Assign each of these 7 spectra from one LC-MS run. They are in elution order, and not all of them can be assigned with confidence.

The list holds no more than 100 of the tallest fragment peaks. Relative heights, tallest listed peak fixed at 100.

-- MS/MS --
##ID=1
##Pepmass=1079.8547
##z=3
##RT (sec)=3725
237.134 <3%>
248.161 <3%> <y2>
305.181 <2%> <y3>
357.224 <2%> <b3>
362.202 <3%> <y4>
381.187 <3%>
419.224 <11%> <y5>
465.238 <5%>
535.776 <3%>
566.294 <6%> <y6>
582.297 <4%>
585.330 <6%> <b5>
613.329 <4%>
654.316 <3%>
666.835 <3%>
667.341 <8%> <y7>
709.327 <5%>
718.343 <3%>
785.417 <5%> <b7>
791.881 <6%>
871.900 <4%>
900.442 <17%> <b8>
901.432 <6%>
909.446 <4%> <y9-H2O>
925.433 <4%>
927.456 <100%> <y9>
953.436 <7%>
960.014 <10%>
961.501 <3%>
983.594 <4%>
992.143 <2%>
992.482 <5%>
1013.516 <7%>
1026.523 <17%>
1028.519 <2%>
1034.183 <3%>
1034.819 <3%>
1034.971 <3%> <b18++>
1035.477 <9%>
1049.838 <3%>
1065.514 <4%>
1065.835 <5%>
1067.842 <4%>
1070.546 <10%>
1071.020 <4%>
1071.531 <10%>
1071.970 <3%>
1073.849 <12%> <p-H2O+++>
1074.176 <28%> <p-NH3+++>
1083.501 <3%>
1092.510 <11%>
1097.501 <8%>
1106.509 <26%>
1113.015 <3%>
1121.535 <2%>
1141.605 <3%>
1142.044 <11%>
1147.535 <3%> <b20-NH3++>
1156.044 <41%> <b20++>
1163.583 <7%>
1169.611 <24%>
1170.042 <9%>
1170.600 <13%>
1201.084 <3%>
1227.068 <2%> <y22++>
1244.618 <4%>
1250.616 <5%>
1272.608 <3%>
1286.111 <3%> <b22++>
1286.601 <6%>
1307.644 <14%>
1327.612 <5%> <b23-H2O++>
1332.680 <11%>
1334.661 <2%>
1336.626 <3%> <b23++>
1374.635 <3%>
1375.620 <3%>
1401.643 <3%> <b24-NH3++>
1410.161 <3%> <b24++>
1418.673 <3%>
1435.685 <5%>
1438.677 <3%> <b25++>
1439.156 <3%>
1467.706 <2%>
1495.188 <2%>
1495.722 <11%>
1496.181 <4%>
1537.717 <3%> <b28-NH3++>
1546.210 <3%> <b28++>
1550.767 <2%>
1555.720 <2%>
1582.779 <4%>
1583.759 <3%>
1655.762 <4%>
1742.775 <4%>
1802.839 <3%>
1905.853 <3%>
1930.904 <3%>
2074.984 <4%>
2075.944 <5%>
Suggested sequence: ISRVEAEDVGVYYC(cam)AN(deam)LQELPYTFGGGTK (confidence 0.65); ISRVEAEDVGVYYC(cam)ANLQ(deam)ELPYTFGGGTK (confidence 0.15); none of these (confidence 0.20)

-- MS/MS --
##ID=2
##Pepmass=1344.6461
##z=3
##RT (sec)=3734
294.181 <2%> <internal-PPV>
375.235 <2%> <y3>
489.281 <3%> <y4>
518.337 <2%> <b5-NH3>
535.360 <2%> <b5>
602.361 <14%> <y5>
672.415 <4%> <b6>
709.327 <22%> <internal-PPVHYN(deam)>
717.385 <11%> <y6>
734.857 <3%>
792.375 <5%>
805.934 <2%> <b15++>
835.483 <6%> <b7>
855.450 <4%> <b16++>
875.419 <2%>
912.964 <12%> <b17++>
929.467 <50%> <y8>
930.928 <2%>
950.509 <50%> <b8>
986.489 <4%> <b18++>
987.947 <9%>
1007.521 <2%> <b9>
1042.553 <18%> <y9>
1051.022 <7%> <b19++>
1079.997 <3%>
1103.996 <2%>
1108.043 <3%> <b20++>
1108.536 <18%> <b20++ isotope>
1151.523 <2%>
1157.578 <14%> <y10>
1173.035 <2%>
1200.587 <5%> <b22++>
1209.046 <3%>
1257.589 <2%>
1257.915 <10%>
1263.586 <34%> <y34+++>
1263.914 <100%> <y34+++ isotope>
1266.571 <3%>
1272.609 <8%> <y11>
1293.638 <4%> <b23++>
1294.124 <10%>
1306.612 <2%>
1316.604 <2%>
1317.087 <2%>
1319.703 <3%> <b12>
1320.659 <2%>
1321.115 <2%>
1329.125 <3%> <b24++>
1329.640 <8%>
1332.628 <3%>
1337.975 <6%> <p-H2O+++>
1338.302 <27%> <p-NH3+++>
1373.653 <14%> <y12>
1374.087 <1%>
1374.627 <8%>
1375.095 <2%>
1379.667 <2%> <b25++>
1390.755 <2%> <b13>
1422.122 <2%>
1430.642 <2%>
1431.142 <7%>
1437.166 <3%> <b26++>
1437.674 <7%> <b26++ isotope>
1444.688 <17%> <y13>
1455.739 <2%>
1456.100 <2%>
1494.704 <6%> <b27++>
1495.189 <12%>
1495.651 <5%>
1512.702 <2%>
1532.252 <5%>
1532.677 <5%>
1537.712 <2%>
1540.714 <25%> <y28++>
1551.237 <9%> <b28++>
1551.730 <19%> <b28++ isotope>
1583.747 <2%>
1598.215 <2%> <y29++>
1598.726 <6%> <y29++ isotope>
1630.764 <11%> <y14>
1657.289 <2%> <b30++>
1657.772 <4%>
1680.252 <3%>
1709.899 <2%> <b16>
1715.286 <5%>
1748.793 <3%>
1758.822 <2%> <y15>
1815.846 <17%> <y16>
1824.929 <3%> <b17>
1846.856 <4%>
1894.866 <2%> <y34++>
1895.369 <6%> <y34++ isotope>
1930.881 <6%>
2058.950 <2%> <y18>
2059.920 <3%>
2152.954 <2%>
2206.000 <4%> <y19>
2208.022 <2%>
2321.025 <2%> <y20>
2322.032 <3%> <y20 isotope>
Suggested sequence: LKPPVHYN(deam)GPSKAGYVDFENGQWATDDIPDDLNSIR with an M+2 precursor (confidence 0.90)

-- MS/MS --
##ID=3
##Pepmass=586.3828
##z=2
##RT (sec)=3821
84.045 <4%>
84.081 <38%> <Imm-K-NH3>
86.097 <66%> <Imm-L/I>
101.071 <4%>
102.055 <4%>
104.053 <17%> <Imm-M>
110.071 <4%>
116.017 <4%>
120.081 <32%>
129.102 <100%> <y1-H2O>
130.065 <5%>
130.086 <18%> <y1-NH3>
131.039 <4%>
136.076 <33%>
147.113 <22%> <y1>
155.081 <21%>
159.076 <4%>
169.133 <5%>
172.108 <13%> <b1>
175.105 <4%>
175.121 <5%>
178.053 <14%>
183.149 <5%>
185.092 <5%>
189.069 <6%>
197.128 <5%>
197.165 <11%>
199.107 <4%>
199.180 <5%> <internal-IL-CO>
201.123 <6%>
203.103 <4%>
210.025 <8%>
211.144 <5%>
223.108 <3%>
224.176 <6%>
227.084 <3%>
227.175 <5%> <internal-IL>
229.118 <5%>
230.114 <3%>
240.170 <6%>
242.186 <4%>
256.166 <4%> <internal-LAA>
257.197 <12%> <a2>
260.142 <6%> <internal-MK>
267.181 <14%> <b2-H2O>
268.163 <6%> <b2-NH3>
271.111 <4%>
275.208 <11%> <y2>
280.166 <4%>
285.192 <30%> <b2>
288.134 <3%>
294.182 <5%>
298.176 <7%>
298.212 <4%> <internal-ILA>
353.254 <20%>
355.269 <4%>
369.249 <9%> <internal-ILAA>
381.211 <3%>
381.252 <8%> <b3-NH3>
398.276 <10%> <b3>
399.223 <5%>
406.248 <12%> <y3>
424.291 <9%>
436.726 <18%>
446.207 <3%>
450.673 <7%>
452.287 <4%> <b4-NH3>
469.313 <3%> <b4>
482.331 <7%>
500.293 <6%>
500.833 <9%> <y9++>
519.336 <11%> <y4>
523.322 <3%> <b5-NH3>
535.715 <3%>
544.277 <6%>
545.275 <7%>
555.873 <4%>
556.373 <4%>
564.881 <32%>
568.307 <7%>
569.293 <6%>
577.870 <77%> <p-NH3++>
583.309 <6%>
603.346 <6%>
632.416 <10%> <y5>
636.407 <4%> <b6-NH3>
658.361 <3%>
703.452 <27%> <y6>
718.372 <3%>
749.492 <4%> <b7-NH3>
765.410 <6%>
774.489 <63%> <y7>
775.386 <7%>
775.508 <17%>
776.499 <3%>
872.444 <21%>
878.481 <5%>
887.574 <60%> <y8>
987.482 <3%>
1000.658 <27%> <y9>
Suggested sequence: (carb)-KILAAIIMKK (confidence 0.80); K(carb)ILAAIIMKK (confidence 0.10)

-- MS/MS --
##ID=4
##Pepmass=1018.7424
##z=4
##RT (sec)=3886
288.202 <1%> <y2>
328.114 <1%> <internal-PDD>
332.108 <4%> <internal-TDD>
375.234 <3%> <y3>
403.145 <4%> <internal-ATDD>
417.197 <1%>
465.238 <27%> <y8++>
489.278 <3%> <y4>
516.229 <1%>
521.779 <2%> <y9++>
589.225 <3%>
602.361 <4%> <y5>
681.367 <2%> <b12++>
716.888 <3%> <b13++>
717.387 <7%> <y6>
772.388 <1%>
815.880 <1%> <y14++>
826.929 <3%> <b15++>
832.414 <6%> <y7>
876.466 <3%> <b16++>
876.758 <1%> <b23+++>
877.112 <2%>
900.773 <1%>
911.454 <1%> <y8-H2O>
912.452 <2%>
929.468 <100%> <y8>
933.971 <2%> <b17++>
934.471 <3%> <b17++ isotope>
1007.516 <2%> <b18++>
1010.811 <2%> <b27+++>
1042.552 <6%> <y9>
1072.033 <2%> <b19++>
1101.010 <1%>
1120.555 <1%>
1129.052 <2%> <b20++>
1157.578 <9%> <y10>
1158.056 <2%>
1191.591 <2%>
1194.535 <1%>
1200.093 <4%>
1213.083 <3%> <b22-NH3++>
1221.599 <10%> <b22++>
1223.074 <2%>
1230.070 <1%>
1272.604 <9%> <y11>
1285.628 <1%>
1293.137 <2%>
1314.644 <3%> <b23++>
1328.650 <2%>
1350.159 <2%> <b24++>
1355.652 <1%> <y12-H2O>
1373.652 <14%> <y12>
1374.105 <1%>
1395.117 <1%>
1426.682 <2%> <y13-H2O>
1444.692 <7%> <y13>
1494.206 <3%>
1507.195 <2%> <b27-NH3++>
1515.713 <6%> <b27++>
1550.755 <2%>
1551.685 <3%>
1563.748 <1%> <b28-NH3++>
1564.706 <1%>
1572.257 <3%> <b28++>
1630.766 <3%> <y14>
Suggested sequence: LKPPVHYNGPSK(carb)AGYVDFENGQWATDDIPDDLNSIR (confidence 0.50); LK(carb)PPVHYNGPSKAGYVDFENGQWATDDIPDDLNSIR (confidence 0.30); (carb)-LKPPVHYNGPSKAGYVDFENGQWATDDIPDDLNSIR (confidence 0.05); none of these (confidence 0.15)

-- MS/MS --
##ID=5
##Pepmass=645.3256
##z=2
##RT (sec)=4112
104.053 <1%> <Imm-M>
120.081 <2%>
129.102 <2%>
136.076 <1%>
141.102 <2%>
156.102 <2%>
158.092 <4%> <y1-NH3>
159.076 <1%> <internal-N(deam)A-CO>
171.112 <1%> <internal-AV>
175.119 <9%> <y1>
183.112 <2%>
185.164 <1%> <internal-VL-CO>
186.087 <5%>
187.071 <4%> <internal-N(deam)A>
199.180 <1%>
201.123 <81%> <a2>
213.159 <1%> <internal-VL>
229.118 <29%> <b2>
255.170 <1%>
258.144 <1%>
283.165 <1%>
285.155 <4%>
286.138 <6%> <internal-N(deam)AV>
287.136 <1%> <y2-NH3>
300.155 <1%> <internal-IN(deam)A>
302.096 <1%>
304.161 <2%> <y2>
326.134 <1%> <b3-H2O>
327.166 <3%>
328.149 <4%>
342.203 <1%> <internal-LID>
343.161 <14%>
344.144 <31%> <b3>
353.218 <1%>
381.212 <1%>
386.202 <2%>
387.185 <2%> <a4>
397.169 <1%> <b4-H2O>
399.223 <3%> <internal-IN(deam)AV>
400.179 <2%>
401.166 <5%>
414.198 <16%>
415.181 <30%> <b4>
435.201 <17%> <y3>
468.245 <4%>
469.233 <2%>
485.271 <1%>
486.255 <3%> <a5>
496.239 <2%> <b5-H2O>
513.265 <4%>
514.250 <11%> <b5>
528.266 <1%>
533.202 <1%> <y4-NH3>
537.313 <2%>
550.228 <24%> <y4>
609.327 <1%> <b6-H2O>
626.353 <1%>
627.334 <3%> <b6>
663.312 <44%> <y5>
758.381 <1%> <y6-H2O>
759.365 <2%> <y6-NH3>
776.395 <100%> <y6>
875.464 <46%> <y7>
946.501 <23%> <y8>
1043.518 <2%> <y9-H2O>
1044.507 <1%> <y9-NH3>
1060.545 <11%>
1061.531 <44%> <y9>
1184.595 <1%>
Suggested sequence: DIN(deam)AVLIDMER (confidence 0.99)

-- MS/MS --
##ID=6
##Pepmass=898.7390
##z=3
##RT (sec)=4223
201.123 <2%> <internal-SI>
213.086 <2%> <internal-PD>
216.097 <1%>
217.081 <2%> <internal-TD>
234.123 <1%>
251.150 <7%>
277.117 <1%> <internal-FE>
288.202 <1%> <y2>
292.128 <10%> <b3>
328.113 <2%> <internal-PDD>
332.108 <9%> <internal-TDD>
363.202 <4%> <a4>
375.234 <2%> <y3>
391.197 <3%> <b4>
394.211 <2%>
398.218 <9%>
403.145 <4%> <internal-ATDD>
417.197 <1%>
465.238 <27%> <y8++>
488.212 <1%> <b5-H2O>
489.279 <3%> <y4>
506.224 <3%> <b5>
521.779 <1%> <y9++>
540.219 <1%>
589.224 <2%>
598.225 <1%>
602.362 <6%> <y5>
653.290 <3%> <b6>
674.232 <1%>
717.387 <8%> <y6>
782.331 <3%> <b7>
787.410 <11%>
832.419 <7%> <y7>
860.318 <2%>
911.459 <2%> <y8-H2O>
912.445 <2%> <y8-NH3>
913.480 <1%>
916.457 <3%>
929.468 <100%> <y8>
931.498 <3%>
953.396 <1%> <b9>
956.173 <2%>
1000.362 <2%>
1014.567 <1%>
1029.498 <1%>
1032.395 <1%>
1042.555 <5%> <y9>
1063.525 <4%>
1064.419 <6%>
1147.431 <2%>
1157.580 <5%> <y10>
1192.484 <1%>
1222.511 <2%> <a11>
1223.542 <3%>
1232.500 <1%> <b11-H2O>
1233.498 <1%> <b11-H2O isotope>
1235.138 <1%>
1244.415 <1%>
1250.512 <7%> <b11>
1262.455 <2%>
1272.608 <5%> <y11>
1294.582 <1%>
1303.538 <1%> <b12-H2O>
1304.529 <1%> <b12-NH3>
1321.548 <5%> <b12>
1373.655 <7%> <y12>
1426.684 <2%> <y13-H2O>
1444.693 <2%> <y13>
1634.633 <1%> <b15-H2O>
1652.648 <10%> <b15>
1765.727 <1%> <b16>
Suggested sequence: AGYVDFENGQ(-nh3)WATDDIPDDLNSIR (confidence 0.55); AGYVDFEN(-nh3)GQWATDDIPDDLNSIR (confidence 0.20); none of these (confidence 0.25)

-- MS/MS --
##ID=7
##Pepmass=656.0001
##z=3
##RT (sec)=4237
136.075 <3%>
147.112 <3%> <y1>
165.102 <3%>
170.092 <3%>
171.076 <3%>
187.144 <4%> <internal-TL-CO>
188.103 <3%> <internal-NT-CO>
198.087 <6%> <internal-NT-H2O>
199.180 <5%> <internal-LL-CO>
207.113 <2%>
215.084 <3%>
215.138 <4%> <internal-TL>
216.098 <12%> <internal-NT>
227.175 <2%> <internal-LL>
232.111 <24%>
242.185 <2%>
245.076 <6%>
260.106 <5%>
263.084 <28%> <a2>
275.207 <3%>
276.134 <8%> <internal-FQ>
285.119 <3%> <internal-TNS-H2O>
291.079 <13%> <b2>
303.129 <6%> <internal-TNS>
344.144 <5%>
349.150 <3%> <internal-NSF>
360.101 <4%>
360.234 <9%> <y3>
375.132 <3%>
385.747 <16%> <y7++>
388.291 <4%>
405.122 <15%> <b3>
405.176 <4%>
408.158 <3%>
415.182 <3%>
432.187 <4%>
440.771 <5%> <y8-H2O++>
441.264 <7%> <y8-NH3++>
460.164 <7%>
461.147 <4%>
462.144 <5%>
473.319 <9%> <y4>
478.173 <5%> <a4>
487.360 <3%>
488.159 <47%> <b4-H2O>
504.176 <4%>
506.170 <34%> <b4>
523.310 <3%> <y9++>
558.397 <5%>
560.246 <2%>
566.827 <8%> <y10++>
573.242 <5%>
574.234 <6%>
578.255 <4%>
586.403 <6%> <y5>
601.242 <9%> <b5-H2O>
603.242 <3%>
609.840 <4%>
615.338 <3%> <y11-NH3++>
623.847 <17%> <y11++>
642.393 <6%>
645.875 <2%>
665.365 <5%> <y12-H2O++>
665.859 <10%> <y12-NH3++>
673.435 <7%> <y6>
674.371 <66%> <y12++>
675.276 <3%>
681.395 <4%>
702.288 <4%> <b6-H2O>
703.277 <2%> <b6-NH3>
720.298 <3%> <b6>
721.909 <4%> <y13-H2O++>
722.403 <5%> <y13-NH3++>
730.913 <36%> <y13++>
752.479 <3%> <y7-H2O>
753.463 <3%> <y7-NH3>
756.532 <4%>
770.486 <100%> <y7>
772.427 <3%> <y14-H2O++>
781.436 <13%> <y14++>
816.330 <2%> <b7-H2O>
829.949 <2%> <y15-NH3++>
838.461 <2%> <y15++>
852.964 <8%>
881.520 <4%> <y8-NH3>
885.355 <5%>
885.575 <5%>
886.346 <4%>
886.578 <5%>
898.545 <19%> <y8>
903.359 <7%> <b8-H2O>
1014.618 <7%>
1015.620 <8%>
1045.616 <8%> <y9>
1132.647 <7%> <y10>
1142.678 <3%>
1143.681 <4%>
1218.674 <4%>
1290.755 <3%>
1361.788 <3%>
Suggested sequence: C(pyrocam)FNTLTNSFQPSLLGRK (confidence 0.75); none of these (confidence 0.25)

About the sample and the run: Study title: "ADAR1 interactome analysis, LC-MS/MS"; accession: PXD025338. Species: Homo sapiens. The study examines how the E3 ubiquitin ligase SMURF2 regulates the RNA editing enzyme ADAR1p110 and its protein-protein interactions. Tagged ADAR1p110 or MYC-tagged proteins were immunoprecipitated from transduced HEK-293T cells and the co-purified proteins were identified by LC-MS/MS. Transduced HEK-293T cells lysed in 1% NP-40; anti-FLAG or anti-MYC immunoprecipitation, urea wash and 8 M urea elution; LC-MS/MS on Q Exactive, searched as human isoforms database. Recorded for this sample: strain: HEK-293T; material: cells. The peptides come from proteins digested with trypsin. For these measurements the instrument was Q Exactive and fragmentation was done by HCD.